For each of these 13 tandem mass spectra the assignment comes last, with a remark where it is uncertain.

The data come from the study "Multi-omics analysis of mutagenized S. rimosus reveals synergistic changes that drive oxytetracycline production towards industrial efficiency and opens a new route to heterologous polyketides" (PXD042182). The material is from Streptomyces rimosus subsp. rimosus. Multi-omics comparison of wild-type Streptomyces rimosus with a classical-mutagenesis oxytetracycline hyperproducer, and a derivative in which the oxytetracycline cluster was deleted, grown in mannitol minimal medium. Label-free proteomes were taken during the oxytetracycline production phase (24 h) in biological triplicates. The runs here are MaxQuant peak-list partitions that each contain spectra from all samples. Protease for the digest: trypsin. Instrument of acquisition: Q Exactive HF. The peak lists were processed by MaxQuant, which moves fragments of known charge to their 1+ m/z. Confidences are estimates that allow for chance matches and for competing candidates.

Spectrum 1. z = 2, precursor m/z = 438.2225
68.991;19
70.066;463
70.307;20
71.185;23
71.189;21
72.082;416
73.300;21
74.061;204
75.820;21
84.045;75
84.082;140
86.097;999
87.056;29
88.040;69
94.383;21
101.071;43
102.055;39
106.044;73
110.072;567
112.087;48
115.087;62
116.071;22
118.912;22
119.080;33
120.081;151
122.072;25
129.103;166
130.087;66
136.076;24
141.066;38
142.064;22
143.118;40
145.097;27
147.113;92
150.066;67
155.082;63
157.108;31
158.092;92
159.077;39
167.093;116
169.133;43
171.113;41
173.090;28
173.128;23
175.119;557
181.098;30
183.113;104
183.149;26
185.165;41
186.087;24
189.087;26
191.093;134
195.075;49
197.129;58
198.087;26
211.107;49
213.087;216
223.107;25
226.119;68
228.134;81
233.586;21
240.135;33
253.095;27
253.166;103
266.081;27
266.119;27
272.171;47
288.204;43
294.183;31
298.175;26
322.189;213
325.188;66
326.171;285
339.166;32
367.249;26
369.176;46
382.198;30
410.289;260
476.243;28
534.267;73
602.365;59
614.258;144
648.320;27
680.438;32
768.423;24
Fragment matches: imm(P) = 70.066, imm(L/I) = 86.097, imm(N) = 87.056, imm(D) = 88.040, imm(R-NH3) = 112.087, imm(F) = 120.081, y1-H2O = 157.108, y1-NH3 = 158.092, y1 = 175.119, b2-NH3 = 211.107, b2 = 228.134, y2 = 322.189, y4 = 534.267, y5 = 648.320
Match: LNNPDFR (prob. 80%)

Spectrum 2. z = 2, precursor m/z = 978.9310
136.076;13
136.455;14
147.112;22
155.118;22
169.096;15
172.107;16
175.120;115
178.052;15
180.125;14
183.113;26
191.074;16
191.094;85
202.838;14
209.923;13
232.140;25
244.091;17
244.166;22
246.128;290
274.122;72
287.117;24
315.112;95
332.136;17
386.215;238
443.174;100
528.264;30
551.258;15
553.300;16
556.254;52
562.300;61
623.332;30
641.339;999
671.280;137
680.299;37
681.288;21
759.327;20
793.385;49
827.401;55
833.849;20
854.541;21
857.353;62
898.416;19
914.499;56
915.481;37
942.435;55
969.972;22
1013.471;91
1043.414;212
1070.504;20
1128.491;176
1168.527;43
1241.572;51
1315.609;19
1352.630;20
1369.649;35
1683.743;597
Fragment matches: y1 = 175.120, y2 = 232.140, a2 = 246.128, b2 = 274.122, PGC[Carbamidomethyl] internal = 315.112, y4 = 386.215, PGC[Carbamidomethyl]Q internal = 443.174, PGC[Carbamidomethyl]QL internal = 556.254, y7-H2O = 623.332, y7 = 641.339, PGC[Carbamidomethyl]QLD internal = 671.280, y9 = 827.401, y17-NH3^2 = 833.849, y10 = 942.435, y11 = 1013.471, y12 = 1128.491, y13 = 1241.572, y14 = 1369.649, y17 = 1683.743
Match: C[Carbamidomethyl]IPGC[Carbamidomethyl]QLDADADPGTPGGR (prob. 99%)
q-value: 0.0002
Residues whose order the peaks leave open: C1-I2, P3-C5, A11-D12, P13-T15, P16-G17

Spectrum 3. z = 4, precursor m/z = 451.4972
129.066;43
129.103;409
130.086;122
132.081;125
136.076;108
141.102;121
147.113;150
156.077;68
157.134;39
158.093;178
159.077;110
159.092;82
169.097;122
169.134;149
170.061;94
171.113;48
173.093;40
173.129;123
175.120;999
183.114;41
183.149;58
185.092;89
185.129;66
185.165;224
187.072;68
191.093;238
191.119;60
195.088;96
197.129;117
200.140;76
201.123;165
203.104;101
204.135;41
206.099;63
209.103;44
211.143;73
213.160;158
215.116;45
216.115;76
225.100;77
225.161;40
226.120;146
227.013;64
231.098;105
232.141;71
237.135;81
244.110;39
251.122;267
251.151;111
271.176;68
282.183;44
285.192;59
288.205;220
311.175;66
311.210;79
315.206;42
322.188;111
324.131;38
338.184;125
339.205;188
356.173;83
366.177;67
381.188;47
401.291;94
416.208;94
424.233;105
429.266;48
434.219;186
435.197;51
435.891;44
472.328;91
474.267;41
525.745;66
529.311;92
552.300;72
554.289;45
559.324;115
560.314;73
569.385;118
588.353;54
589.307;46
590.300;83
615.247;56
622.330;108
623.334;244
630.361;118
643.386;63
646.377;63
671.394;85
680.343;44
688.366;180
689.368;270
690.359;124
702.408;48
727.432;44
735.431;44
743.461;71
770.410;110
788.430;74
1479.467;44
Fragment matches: y1-NH3 = 158.093, y1 = 175.120, a2 = 191.119, y2-NH3 = 271.176, y5^2 = 285.192, y2 = 288.205, b3 = 356.173, y3 = 401.291, y4 = 472.328, b9^2 = 525.745, y5 = 569.385
Match: AFHAQDKHDLAPAILR (prob. 90%)
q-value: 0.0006
Residues whose order the peaks leave open: A1-H3, A4-D9, L10-A11

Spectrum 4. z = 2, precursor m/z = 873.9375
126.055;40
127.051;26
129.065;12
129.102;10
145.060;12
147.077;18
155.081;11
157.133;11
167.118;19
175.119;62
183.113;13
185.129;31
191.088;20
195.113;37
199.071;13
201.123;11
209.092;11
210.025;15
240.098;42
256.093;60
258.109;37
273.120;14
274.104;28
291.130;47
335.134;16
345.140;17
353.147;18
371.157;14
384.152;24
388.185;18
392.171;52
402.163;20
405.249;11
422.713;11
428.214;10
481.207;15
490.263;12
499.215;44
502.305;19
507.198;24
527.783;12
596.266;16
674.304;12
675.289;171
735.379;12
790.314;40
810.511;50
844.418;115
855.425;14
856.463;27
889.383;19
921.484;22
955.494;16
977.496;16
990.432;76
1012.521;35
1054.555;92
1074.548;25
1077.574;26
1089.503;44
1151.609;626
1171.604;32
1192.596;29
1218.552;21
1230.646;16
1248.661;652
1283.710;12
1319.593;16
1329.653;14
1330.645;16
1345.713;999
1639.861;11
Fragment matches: b2-H2O = 127.051, b2 = 145.060, PP-CO internal = 167.118, y1 = 175.119, TV-H2O internal = 183.113, PP internal = 195.113, TV internal = 201.123, EQ-H2O internal = 240.098, b3-H2O = 256.093, EQ internal = 258.109, y2-NH3 = 273.120, b3 = 274.104, SEQ internal = 345.140, b4-H2O = 384.152, b4 = 402.163, PPPL internal = 405.249, b5-H2O = 481.207, y4 = 490.263, b5 = 499.215, PPPPL internal = 502.305, y9^2 = 527.783, b6 = 596.266, y7 = 844.418, y9 = 1054.555, y10 = 1151.609, y11-H2O = 1230.646, y11 = 1248.661, y12 = 1345.713
Match: GSEQPPPPLPQETVDR (prob. 99%)
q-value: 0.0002
Residues whose order the peaks leave open: G1-S2, P8-L9, P10-E12, T13-D15

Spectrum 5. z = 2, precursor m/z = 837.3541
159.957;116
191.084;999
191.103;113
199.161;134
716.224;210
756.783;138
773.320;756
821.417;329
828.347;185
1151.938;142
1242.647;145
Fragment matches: b6 = 716.224, y6 = 821.417, p-H2O^2 = 828.347
Match: C[Carbamidomethyl]STDDHHHHLVC[Carbamidomethyl]R (prob. 60%)

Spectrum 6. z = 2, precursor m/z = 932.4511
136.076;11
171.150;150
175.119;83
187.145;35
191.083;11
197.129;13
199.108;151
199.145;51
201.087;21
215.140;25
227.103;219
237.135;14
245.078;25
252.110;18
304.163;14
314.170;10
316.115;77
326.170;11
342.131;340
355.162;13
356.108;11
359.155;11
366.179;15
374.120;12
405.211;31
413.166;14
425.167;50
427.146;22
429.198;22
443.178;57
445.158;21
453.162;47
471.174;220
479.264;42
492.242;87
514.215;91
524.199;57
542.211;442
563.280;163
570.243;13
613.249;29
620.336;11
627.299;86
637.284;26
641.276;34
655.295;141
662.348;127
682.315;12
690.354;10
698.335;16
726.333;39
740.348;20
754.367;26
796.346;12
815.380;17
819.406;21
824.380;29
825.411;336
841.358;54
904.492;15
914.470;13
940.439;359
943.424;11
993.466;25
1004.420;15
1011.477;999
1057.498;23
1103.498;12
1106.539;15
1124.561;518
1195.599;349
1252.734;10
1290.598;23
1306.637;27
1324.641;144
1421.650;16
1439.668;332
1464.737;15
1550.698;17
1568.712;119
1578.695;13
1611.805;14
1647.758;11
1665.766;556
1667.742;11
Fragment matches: imm(Y) = 136.076, a2 = 171.150, y1 = 175.119, VP internal = 197.129, PE-CO internal = 199.108, b2 = 199.145, EA internal = 201.087, PE internal = 227.103, ED internal = 245.078, y2 = 304.163, EAI internal = 314.170, DEA internal = 316.115, VPE internal = 326.170, PED internal = 342.131, EDE-H2O internal = 356.108, EDE internal = 374.120, y3 = 405.211, DEAI internal = 429.198, EDEA internal = 445.158, PEDE internal = 471.174, y4 = 492.242, PEDEA internal = 542.211, y5 = 563.280, PEDEAI internal = 655.295, y6 = 662.348, b7 = 740.348, y15-H2O^2 = 824.380, y7 = 825.411, y8 = 940.439, y9-H2O = 993.466, y9 = 1011.477, y10 = 1124.561, y11 = 1195.599, y12-H2O = 1306.637, y12 = 1324.641, y13-H2O = 1421.650, y13 = 1439.668, y14-H2O = 1550.698, y14 = 1568.712, y15-H2O = 1647.758, y15 = 1665.766
Match: VVPEDEAIADYVASTER (prob. 99%)
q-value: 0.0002
Residues whose order the peaks leave open: none

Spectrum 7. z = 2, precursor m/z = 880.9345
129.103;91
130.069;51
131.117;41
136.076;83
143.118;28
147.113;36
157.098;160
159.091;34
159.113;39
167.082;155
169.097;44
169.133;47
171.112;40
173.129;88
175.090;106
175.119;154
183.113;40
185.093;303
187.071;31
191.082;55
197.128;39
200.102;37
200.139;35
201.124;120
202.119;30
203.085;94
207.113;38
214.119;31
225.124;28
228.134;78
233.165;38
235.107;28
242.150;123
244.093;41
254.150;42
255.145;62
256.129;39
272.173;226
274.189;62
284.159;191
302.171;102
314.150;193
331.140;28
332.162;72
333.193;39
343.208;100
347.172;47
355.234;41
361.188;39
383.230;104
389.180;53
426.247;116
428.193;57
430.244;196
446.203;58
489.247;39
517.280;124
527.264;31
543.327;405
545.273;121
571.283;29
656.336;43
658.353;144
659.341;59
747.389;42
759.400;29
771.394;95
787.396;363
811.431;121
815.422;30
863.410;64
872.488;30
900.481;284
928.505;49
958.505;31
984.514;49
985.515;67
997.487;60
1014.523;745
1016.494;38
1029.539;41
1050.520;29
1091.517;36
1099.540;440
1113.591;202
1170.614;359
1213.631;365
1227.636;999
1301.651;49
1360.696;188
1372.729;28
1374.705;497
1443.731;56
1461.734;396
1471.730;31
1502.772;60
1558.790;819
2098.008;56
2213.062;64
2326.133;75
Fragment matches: GV-CO internal = 129.103, GV internal = 157.098, PS-H2O internal = 167.082, AP internal = 169.097, IS-CO internal = 173.129, a2 = 175.090, y1 = 175.119, IS-H2O internal = 183.113, PS internal = 185.093, NL-CO internal = 200.139, IS internal = 201.124, b2 = 203.085, SF-CO internal = 207.113, VN internal = 214.119, NL internal = 228.134, SF internal = 235.107, y2-NH3 = 255.145, APS internal = 256.129, y2 = 272.173, PSF-H2O internal = 314.150, PSF internal = 332.162, y3 = 343.208, FGGV internal = 361.188, PSFG internal = 389.180, y4 = 430.244, PSFGG internal = 446.203, y5 = 543.327, PSFGGV internal = 545.273, y6 = 658.353, y7 = 787.396, y16^2 = 815.422, y8 = 900.481, y9 = 1014.523, y10 = 1113.591, y11 = 1170.614, y12 = 1227.636, y13 = 1374.705, y14-H2O = 1443.731, y14 = 1461.734, y15 = 1558.790
Match: MAPSFGGVNLEDISAPR (prob. 99%)
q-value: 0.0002
Residues whose order the peaks leave open: none

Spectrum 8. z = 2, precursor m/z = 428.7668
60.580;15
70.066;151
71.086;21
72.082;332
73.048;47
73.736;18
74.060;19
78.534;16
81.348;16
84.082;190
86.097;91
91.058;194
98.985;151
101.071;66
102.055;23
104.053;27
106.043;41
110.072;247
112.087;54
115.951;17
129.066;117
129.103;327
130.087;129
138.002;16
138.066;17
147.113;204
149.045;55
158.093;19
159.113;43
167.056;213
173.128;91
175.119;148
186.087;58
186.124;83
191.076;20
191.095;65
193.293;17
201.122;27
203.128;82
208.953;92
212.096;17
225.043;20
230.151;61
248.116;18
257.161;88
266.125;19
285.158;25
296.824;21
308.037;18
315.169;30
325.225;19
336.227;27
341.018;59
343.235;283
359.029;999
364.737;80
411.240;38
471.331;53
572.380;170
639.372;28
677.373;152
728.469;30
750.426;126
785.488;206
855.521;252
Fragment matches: imm(P) = 70.066, imm(V) = 72.082, imm(T) = 74.060, imm(K-NH3) = 84.082, a2 = 101.071, b2 = 129.066, y1-H2O = 129.103, y1-NH3 = 130.087, y1 = 147.113, a3 = 158.093, b3 = 186.087, a4 = 257.161, b4 = 285.158, GGVT internal = 315.169, y3-H2O = 325.225, y6^2 = 336.227, y3 = 343.235, y7^2 = 364.737, y4 = 471.331, y5 = 572.380, y7 = 728.469, y8 = 785.488
Match: AGGVTKPVK (prob. 99%)
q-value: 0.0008
Residues whose order the peaks leave open: P7-V8

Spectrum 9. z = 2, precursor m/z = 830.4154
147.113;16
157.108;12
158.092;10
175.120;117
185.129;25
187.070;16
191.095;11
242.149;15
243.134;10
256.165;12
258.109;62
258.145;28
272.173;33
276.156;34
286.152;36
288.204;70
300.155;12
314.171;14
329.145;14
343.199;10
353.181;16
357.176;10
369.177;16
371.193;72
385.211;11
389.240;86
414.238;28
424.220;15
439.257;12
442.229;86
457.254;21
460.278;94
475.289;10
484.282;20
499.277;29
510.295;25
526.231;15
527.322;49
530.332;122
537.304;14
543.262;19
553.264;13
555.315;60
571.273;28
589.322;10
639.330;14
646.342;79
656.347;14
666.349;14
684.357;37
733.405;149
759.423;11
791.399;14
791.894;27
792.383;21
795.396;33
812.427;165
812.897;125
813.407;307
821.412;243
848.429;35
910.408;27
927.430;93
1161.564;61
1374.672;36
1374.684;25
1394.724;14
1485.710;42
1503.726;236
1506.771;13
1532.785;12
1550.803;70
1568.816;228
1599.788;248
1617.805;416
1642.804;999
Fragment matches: y1-H2O = 157.108, y1-NH3 = 158.092, y1 = 175.120, b2 = 286.152, DAI internal = 300.155, b4 = 499.277, y6 = 733.405, p-H2O^2 = 821.412, y7 = 848.429, b8-NH3 = 910.408, b8 = 927.430, y10 = 1161.564, y12 = 1374.684, b13 = 1485.710, y13 = 1503.726
Match: REGRPSEDAILTC[Carbamidomethyl]R (prob. 90%)
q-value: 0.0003
Residues whose order the peaks leave open: G3-R4, P5-E7, A9-C13

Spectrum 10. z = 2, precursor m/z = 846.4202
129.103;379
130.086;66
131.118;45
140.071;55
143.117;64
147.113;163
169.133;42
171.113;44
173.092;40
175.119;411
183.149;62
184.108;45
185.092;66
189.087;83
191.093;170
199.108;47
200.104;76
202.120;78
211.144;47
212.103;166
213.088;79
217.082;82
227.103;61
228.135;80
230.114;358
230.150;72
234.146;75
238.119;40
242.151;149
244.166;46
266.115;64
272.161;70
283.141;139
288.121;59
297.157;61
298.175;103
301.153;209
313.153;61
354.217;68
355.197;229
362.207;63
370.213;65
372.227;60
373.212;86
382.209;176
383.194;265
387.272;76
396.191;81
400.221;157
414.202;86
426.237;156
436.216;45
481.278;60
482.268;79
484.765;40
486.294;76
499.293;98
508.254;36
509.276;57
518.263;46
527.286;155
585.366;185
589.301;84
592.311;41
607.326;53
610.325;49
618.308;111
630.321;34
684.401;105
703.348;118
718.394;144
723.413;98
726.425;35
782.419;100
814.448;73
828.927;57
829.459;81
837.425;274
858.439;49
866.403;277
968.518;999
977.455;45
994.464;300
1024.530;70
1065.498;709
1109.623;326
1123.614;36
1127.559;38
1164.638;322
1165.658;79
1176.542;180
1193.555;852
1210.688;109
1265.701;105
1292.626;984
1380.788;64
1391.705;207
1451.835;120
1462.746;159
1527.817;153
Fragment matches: AV-CO internal = 143.117, AV internal = 171.113, TA internal = 173.092, y1 = 175.119, QA internal = 200.104, a2 = 202.120, b2-H2O = 212.103, b2-NH3 = 213.088, VQ internal = 228.135, b2 = 230.114, TAV internal = 272.161, b3-H2O = 283.141, b3 = 301.153, a4 = 372.227, b4-H2O = 382.209, b4-NH3 = 383.194, b4 = 400.221, NAEV internal = 414.202, b5-H2O = 481.278, b5-NH3 = 482.268, b5 = 499.293, y4 = 518.263, y5 = 589.301, b6-NH3 = 610.325, y6 = 703.348, p-H2O^2 = 837.425, y7 = 866.403, y8-NH3 = 977.455, y8 = 994.464, y9 = 1065.498, y10-NH3 = 1176.542, y10 = 1193.555, y11 = 1292.626, y12 = 1391.705, y13 = 1462.746
Match: QTAVVQAQYNAEVDR (prob. 99%)
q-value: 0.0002
Residues whose order the peaks leave open: Q1-T2, E12-D14

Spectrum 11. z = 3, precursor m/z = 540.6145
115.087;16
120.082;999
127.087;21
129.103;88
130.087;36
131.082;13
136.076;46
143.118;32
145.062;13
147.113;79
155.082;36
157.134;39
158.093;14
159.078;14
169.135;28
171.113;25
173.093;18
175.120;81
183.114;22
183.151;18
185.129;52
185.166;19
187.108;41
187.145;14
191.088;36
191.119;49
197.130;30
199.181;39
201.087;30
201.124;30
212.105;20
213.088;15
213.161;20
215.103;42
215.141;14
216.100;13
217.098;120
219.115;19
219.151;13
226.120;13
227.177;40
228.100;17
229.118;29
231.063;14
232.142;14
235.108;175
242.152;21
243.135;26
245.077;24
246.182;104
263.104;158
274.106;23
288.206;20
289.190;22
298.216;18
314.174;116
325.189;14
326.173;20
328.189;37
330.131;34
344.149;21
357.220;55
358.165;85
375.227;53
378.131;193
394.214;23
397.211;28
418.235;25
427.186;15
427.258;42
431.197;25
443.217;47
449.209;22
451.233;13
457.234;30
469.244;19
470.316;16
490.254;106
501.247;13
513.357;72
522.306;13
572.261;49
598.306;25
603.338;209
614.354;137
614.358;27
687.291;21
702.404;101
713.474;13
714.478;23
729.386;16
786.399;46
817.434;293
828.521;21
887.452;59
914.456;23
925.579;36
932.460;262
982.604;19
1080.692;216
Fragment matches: imm(F) = 120.082, y1-H2O = 129.103, y1-NH3 = 130.087, b2 = 145.062, y1 = 147.113, y2-NH3 = 201.124, b3-H2O = 228.100, AVA internal = 242.152, TGD internal = 274.106, y3 = 289.190, PVE internal = 326.173, PVEA internal = 397.211, y4 = 418.235, b6-H2O = 469.244, y6 = 614.354, y7 = 729.386, y8 = 786.399, y9 = 887.452
Match: GSTAVAFVTGDPVEAAK (prob. 99%)
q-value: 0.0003
Residues whose order the peaks leave open: G1-S2, T3-V8, P12-V13

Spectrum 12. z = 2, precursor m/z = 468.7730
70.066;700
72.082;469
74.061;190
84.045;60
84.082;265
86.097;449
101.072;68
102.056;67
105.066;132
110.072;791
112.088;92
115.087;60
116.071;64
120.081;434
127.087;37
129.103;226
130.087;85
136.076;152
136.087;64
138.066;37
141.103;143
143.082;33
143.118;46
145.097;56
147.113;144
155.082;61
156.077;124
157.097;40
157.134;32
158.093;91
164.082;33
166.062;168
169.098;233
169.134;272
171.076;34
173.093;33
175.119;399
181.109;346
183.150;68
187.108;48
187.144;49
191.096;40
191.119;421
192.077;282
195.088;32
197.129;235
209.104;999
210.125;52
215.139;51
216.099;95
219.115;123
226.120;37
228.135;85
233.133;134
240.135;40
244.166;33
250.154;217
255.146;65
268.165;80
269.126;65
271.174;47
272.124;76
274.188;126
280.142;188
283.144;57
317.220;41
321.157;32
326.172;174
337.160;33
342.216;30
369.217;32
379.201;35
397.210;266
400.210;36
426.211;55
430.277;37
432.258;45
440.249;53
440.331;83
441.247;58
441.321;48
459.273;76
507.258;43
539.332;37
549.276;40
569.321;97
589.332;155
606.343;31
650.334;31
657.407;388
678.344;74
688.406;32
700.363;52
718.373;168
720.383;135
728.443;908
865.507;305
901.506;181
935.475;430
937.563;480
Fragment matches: imm(L/I) = 86.097, imm(H) = 110.072, imm(R-NH3) = 112.088, y1-NH3 = 158.093, y1 = 175.119, a2 = 181.109, b2-H2O = 191.096, b2 = 209.104, GGL internal = 228.135, y2-NH3 = 271.174, b3 = 280.142, b4 = 337.160, y3-NH3 = 342.216, y4 = 430.277, y7 = 657.407, y8 = 728.443, y9 = 865.507
Match: AHAGGLAALR (prob. 99%)
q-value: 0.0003
Residues whose order the peaks leave open: G5-L6, A7-L9

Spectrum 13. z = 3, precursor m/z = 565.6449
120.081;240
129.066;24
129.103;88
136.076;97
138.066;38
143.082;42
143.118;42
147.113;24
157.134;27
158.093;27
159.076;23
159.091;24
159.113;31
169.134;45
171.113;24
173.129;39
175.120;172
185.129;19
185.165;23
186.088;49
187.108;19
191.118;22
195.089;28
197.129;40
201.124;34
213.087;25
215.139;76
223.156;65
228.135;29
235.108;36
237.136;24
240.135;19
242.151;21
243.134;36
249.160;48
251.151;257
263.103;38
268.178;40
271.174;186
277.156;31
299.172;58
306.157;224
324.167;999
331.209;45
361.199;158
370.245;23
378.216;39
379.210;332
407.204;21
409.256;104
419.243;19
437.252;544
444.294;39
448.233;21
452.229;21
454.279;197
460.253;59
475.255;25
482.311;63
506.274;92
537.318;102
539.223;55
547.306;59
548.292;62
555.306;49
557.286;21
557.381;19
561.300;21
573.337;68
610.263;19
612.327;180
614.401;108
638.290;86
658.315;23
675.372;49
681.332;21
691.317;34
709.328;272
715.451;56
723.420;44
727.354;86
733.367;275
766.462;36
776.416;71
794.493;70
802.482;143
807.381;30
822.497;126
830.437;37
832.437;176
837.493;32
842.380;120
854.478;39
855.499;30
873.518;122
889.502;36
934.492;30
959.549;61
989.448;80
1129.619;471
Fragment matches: y1-NH3 = 158.093, y1 = 175.120, b2 = 195.089, y3 = 331.209, y4 = 444.294, b6 = 539.223, y5 = 557.381, y6 = 614.401, b7 = 638.290, a8 = 681.332, b8-H2O = 691.317, b8 = 709.328, y7 = 715.451, y8 = 802.482, y9-H2O = 855.499, y9 = 873.518
Match: GHSAGEVAIASTGLIGVR (prob. 90%)
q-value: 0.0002
Residues whose order the peaks leave open: G1-H2, S3-E6, G16-V17